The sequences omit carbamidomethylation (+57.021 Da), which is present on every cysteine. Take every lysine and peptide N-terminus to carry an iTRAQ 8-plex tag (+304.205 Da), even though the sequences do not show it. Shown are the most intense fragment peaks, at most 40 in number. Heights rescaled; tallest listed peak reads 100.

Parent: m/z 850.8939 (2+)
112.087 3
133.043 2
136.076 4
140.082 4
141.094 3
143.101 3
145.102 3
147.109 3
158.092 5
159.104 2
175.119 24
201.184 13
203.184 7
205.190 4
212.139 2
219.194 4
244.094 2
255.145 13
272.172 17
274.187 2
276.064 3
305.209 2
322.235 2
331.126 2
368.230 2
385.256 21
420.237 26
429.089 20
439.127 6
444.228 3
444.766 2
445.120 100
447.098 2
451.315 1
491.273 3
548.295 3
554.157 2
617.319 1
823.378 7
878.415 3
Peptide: DAGSQDCYDIPR (confidence 0.99)
Molecular formula: C63[13C]7H109N20[15N]O26S
Calculated monoisotopic mass: 1699.7779 Da
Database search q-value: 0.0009
Residues whose order the peaks leave open: S4-D6, C7-D9
Peak labels: imm R-NH3 (112.087), imm C(cam) (133.043), imm Y (136.076), y1-NH3 (158.092), y1 (175.119), y2-NH3 (255.145), y2 (272.172), cleaved tag (305.209), internal-SQD (331.126), y3-NH3 (368.230), y3 (385.256), b1 (420.237), internal-DCY (439.127), b2 (491.273), b3 (548.295), internal-DCYD (554.157), b4-H2O (617.319), y6 (823.378), b6 (878.415)

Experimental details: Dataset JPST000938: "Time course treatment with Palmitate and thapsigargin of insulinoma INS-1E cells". Species sampled: Rattus rattus. Conditions of this sample: material: INS-1E insulinoma cells; strain: INS-1E. Enzymatic digestion was performed using trypsin. Peptides were fragmented with HCD and the spectra were recorded on LTQ Orbitrap Velos.